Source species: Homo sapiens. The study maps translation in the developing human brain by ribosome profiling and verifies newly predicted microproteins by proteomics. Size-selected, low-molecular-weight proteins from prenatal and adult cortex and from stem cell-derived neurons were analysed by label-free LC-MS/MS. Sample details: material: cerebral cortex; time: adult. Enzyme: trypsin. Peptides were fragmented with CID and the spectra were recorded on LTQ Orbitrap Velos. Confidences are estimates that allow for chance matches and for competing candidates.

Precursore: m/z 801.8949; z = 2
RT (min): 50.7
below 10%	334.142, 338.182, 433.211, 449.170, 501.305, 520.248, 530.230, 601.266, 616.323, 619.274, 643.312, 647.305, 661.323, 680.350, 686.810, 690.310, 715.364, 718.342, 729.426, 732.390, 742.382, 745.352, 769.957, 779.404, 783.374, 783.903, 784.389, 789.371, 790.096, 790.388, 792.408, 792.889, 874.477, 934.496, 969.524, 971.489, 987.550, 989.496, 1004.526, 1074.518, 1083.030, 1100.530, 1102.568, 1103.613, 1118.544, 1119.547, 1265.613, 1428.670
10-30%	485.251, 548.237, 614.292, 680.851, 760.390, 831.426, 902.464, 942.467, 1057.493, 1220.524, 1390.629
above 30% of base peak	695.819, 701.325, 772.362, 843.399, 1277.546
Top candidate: IVIGM(diox)DVAASEFYR
Confidence: fairly confident
Modified residues: dioxidation on M5 | Molecular formula: C71H111N17O23S | Explained intensity: 80% | Cleavages seen: 13 of 13 | From protein: Gamma-enolase (ENO2, P09104) | Residues: 240-253 | Taxon: Homo sapiens | Measured neutral mass: 1601.775 Da | Order taken from the database: none
Annotated peaks: 338.18 -> y2 | 485.25 -> y3 | 614.29 -> y4 | 701.33 -> y5 | 772.36 -> y6 | 843.40 -> y7 | 942.47 -> y8 | 1057.49 -> y9 | 1220.52 -> y10 | 1277.55 -> y11 | 1390.63 -> y12 | 695.82 -> y12^2 | 745.35 -> y13^2 | 661.32 -> b6 | 760.39 -> b7 | 831.43 -> b8 | 902.46 -> b9 | 989.50 -> b10 | 1118.54 -> b11 | 1265.61 -> b12 | 1428.67 -> b13 | 520.25 -> y9-H2O^2 | 686.81 -> y12-H2O^2 | 643.31 -> b6-H2O | 742.38 -> b7-H2O | 971.49 -> b10-H2O | 1100.53 -> b11-H2O | 732.39 -> a7 | 792.89 -> p-H2O^2 | 334.14 -> internal IGM(diox) | 433.21 -> internal VIGM(diox) | 449.17 -> internal IGM(diox)D